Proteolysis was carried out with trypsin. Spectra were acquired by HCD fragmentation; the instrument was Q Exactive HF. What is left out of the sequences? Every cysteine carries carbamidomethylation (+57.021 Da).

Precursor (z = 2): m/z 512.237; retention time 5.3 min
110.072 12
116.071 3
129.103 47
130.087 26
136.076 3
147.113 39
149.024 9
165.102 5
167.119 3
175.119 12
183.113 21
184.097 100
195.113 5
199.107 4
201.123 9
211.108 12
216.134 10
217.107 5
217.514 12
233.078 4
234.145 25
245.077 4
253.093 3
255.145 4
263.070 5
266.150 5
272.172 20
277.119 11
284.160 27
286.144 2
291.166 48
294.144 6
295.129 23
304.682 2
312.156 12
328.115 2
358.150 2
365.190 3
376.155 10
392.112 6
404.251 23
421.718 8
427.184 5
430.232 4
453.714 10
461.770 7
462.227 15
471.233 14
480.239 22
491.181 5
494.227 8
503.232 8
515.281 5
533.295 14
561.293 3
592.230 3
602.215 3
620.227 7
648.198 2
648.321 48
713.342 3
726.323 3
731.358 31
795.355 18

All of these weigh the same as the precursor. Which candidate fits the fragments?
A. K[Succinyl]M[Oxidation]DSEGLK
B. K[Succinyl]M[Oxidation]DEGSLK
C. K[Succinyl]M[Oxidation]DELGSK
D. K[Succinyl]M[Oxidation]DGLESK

C (K[Succinyl]M[Oxidation]DELGSK). Matched b and y ions by option: 6 for A, 8 for B, 10 for C and 7 for D.

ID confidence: 0.99
Marked peaks: y1 147.113; y2 234.145; y3 291.166; y4 404.251; y5 533.295; y6 648.321; y7 795.355; b2 376.155; b3 491.181; b4 620.227; y1-H2O 129.103; y1-NH3 130.087; y2-H2O 216.134; y5-H2O 515.281; y7-CH4SO 731.358; b2-CH4SO 312.156; b3-CH4SO 427.184; b4-H2O 602.215; b5-H2O(2+) 358.150; a1 201.123; a4 592.230; precursor-CH4SO(2+) 480.239; precursor-H2O(2+) 503.232; int(M[Oxidation]DE) 392.112